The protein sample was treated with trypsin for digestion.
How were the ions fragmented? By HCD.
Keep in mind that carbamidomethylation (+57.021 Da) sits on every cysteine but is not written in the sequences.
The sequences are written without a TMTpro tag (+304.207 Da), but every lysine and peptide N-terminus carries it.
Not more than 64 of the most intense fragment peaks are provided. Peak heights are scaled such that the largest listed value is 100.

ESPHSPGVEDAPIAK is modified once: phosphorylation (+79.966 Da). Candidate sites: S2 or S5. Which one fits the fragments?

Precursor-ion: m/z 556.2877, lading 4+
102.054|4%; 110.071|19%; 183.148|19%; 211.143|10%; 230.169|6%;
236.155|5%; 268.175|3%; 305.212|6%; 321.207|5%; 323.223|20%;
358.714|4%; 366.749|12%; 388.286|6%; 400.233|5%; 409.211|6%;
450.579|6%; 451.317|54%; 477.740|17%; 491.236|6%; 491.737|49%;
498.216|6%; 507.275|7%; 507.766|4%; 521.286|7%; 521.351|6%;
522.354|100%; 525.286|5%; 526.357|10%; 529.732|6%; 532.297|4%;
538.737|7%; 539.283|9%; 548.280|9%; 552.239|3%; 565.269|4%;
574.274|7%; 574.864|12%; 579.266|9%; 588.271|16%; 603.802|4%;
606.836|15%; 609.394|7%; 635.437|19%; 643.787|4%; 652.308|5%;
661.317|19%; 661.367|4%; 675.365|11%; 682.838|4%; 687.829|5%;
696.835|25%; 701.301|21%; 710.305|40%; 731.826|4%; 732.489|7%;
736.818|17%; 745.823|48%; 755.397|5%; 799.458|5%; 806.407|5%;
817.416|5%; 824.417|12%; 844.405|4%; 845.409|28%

What is seen for b2 at 521.286 and b4 at 755.397 fits S5 and does not fit S2. The location is S5: ESPHS(ph)PGVEDAPIAK.

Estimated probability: 0.98
Peaks accounted for:
102.054  E immonium
110.071  H immonium
183.148  int(PI-CO)
211.143  int(PI)
305.212  tag ion
366.749  y4++
451.317  y1
498.216  int(PGVED)
521.286  b2
522.354  y2
529.732  b7-H2O++
538.737  b7++
539.283  b8-H3PO4++
579.266  b8-H2O++
588.271  b8++
603.802  b9-H3PO4++
635.437  y3
643.787  b9-H2O++
661.317  b10-H3PO4++
696.835  b11-H3PO4++
701.301  b10-H2O++
710.305  b10++
732.489  y4
736.818  b11-H2O++
745.823  b11++
755.397  b4
824.417  b5-H3PO4